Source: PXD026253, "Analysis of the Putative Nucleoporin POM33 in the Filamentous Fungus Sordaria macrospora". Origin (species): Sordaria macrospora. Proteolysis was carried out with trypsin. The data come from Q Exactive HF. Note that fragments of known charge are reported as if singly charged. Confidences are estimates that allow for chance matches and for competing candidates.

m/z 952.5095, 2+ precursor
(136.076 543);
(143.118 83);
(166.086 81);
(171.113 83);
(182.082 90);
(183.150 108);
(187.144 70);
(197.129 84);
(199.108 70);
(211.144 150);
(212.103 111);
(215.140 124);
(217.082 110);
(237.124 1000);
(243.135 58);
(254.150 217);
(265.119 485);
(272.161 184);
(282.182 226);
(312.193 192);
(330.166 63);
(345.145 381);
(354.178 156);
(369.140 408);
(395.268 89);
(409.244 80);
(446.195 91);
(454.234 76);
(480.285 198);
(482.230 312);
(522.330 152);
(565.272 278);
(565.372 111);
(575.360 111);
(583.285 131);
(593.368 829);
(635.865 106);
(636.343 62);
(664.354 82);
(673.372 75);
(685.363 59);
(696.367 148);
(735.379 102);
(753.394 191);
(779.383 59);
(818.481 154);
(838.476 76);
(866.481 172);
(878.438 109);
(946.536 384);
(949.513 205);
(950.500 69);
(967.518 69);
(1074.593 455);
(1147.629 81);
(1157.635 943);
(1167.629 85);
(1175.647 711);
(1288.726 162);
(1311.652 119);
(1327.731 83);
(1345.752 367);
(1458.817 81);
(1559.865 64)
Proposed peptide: LPTPLAPGAQQTLGITYY
Chance of being right: 98%
Other candidates: -
Formula: C89H138N20O26; Monoisotopic mass: 1903.0091 Da; Error: -2.5 ppm; Intensity explained: 74%; Backbone bonds with an ion: 14 of 17; Order taken from the database: L1-P2, P7-A9
Peaks accounted for: [(182.082, "y(1)"), (345.145, "y(2)"), (446.195, "y(3)"), (1311.652, "y(12)"), (211.144, "b(2)"), (312.193, "b(3)"), (409.244, "b(4)"), (522.330, "b(5)"), (593.368, "b(6)"), (818.481, "b(9)"), (946.536, "b(10)"), (1074.593, "b(11)"), (1175.647, "b(12)"), (1288.726, "b(13)"), (1345.752, "b(14)"), (1458.817, "b(15)"), (1559.865, "b(16)"), (575.360, "b(6)-H2O"), (1157.635, "b(12)-H2O"), (1327.731, "b(14)-H2O"), (183.150, "a(2)"), (565.372, "a(6)"), (143.118, "int. LG-CO"), (171.113, "int. LG"), (187.144, "int. TL-CO"), (197.129, "int. TL-H2O"), (199.108, "int. PT"), (215.140, "int. TL"), (237.124, "int. TY-CO"), (254.150, "int. TLG-H2O"), (265.119, "int. TY"), (272.161, "int. TLG"), (282.182, "int. PLA"), (354.178, "int. PGAQ"), (480.285, "int. PTPLA"), (583.285, "int. PGAQQT"), (136.076, "Y immonium")]